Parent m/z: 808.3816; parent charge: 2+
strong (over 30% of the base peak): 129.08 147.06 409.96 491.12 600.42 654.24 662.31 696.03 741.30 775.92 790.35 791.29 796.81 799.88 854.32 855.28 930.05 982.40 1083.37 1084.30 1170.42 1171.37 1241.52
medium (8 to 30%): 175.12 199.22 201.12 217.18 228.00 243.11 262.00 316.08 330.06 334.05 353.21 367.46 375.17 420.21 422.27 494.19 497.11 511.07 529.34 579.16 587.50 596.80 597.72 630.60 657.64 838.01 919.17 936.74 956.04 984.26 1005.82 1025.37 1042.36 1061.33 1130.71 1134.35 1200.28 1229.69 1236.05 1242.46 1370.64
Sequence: ASSEASTQLSYASTGR
P(correct): 99%
Calculated monoisotopic mass: 1614.7485 Da; Precursor mass error: +0.1 ppm; Matched intensity: 42%; Backbone bonds with an ion: 11 of 15; Observed mass: 1614.749 Da; Stretches of unproven order: A1-S3, S13-G15
Fragment ions: 854.32 is y8, 1170.42 is y11, 741.30 is y7, 1083.37 is y10, 1241.52 is y12, 982.40 is y9, 1084.30 is y10+i, 1171.37 is y11+i, 654.24 is y6, 855.28 is y8+i, 491.12 is y5, 375.17 is b4, 420.21 is y4, 228.00 is b3-H2O, 1242.46 is y12+i, 175.12 is y1, 316.08 is y3-NH3, 1370.64 is y13

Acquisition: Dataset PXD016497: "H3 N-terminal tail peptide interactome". Sample: Xenopus laevis. Proteolytic enzyme: trypsin. Fragmentation was carried out by HCD, with Orbitrap Fusion as the instrument. Fragments were measured at unit resolution, so match them within 0.5 m/z.